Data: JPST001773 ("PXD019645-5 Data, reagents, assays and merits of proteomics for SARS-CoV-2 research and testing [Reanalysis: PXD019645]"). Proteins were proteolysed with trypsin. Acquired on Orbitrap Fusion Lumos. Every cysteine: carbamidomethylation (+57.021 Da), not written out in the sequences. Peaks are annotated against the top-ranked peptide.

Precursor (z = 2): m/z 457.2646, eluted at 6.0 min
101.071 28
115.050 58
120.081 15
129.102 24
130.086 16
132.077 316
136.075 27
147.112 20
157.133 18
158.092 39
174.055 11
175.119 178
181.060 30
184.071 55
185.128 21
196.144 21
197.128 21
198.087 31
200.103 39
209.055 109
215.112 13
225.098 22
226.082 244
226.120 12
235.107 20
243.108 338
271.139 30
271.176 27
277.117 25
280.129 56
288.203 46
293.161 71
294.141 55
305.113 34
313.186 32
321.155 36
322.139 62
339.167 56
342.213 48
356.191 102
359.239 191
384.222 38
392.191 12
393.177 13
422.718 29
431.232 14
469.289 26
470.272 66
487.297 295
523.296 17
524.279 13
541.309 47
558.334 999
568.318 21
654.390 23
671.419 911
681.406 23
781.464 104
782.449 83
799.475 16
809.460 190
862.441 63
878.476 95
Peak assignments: y1 at 175.119 | y2 at 288.203 | y3 at 359.239 | y4 at 487.297 | y5 at 558.334 | y6 at 671.419 | y7 at 799.475 | b2 at 243.108 | b3 at 356.191 | y1-17 at 158.092 | y2-17 at 271.176 | y3-17 at 342.213 | y4-18 at 469.289 | y4-17 at 470.272 | y5-17 at 541.309 | y6-17 at 654.390 | y7-17 at 782.449 | b2-18 at 225.098 | b2-17 at 226.082 | b3-17 at 339.167 | a2 at 215.112 | int(LA-28) at 157.133 | int(LA) at 185.128 | int(AQ) at 200.103 | int(AQA) at 271.139 | int(QLA) at 313.186 | int(LAQA) at 384.222 | immonium Q at 101.071
Interpretation: NQLAQALR
Confidence: almost certain
Runners-up: none in contention
Modified residues: none
Calculated monoisotopic mass: 912.5141 Da
Share of listed intensity explained: 70%
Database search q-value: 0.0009
Order taken from the database: none